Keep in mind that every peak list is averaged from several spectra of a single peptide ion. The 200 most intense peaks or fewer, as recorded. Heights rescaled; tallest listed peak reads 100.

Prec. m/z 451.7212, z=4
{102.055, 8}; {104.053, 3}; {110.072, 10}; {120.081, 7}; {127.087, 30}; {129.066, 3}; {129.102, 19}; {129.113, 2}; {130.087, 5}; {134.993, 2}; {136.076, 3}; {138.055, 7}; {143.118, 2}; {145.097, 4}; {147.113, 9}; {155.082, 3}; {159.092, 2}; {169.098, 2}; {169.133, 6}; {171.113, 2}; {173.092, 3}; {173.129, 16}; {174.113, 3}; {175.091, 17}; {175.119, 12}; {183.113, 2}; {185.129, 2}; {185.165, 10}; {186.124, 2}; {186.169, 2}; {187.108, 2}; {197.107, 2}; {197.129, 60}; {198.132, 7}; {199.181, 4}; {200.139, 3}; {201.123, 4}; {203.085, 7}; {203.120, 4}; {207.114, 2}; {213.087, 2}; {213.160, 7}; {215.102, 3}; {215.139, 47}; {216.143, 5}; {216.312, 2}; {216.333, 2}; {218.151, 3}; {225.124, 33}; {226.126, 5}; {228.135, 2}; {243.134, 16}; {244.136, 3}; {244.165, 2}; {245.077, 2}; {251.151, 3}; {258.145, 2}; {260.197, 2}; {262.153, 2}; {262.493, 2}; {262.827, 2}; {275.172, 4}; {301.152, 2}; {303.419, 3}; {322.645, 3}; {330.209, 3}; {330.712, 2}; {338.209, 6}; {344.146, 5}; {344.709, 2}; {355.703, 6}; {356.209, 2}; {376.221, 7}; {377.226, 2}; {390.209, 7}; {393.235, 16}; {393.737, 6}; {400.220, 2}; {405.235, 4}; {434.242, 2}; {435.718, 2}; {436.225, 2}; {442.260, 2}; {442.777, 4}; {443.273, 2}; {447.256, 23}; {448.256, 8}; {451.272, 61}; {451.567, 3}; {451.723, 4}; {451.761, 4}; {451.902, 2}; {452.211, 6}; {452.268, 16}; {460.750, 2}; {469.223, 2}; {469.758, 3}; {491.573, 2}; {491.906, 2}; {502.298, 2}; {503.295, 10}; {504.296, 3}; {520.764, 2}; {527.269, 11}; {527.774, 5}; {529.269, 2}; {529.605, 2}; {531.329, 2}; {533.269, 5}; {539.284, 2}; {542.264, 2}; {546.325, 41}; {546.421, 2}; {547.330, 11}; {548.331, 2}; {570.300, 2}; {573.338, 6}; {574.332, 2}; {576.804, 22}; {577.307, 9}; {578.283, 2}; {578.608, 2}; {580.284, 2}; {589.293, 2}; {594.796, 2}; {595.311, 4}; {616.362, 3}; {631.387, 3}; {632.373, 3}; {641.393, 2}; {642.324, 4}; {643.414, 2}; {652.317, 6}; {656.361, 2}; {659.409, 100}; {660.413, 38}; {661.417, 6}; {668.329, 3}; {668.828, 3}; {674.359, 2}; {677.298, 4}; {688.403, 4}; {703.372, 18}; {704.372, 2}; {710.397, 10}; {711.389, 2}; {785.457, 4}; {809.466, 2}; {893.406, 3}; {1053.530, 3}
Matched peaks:
- E immonium, 102.06
- M immonium, 104.05
- H immonium, 110.07
- F immonium, 120.08
- R immonium, 129.11
- b2-CH4SO, 155.08
- y1, 175.12
- y2-H2O, 244.14
- y2, 262.15
- y7^3+, 262.49
- y7^3+ M+1, 262.83
- y6^2+, 344.71
- y3, 390.21
- y7^2+, 393.24
- y7^2+ M+1, 393.74
- parent-CH4SO^4+, 435.72
- parent^4+, 451.72
- b4, 469.22
- y12^3+, 491.57
- y12^3+ M+1, 491.91
- y4, 503.30
- y4 M+1, 504.30
- y13^3+, 529.27
- y13^3+ M+1, 529.61
- y14^3+, 578.28
- y14^3+ M+1, 578.61
- y10^2+, 594.80
- y5, 631.39
- y11^2+, 668.33
- y11^2+ M+1, 668.83
- y6, 688.40
- y7, 785.46
Putative peptide: AM[Oxidation]LHFC[Carbamidomethyl]ENPGKIQSR
Estimated confidence: 90%
PTMs: oxidation on M2 and carbamidomethylation on C6; Intensity explained: 13%; Bond coverage: 12 of 14; Source protein: Aerobic respiration control protein ArcA (arcA, P0A9Q1); Protein positions: 168-182; Species: Escherichia coli

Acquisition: The origin of the sample is Escherichia coli. Fragmentation by HCD.